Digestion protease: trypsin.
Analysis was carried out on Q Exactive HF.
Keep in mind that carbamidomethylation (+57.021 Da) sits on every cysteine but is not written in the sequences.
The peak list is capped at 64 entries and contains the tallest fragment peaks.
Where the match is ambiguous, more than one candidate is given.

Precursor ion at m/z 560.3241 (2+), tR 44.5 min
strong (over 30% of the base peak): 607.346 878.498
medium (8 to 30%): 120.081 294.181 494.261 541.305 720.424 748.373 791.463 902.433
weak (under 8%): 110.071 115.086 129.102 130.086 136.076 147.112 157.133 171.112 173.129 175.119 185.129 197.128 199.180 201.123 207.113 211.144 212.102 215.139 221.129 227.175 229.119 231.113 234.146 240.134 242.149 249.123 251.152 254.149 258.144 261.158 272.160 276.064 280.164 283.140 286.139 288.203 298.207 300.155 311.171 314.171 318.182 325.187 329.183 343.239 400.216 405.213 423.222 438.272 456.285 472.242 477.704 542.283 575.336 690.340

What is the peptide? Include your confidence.
AAVSAILAEFK
Reliability: secure

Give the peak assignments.
115.086 is a2, 120.081 is immonium F, 129.102 is y1-H2O, 130.086 is y1-NH3, 147.112 is y1, 157.133 is internal-AI-CO, 171.112 is internal-AV, 185.129 is internal-AI, 199.180 is internal-IL-CO, 227.175 is internal-IL, 240.134 is internal-AVS-H2O, 242.149 is b3, 254.149 is internal-SAI-H2O, 258.144 is internal-AVS, 272.160 is internal-SAI, 294.181 is y2, 311.171 is b4-H2O, 314.171 is internal-LAE, 329.183 is b4, 400.216 is b5, 405.213 is y3-H2O, 423.222 is y3, 494.261 is y4, 607.346 is y5, 720.424 is y6, 791.463 is y7, 878.498 is y8

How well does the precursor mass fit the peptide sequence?
The expected m/z is 560.3241, making the error +0.1 ppm.

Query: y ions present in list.
y1, y2, y3, y4, y5, y6, y7 and y8.

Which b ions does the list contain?
b3, b4 and b5.

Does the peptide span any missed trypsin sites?
Zero missed sites.